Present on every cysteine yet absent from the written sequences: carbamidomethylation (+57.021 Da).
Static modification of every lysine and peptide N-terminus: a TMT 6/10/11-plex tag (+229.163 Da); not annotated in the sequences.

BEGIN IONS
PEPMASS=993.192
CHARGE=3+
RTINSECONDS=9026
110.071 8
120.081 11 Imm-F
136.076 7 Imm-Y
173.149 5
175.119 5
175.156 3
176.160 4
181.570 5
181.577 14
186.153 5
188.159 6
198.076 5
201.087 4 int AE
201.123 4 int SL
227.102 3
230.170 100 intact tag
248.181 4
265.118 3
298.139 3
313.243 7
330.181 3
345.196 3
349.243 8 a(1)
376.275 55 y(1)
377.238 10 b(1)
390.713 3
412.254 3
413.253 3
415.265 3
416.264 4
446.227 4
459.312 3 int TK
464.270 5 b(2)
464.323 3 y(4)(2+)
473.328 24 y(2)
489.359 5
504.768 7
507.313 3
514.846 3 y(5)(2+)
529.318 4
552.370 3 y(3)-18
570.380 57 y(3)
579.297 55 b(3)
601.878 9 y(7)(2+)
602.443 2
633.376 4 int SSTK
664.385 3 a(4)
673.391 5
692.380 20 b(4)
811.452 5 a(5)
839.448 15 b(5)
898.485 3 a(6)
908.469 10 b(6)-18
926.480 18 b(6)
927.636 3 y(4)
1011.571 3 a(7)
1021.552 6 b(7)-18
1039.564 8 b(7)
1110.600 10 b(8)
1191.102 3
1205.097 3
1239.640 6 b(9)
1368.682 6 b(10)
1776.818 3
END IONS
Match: FSDLFSLAEEYEDSSTKPPK
P(correct): 0.99
Mods: only the fixed ones
Calculated mass: 2976.5577 Da
Explained intensity: 77%
Protein: Integrator complex subunit 3 (Ints3, Q7TPD0)
Location: 965-984
Species: Mus musculus
Observed mass: 2976.554 Da
Order taken from the database: Y11-D13

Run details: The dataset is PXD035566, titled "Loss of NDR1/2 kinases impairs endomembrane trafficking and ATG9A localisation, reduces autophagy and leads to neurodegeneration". Taxonomy: Mus musculus. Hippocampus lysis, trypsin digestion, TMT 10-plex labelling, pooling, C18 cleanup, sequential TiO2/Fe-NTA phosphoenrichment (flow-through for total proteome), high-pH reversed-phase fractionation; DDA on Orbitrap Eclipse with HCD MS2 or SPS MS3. Recorded for this sample: strain: C57BL/6J background; material: hippocampus; time: postnatal day 20; extract: total proteome (phospho-enrichment flow-through), high-pH reversed-phase fraction; tmt mix: 5 control and 5 Ndr1/2 double knockout hippocampi; fraction: high-pH fraction 4. The sample was digested using trypsin. Precursors were fragmented using HCD; instrument: Orbitrap Eclipse.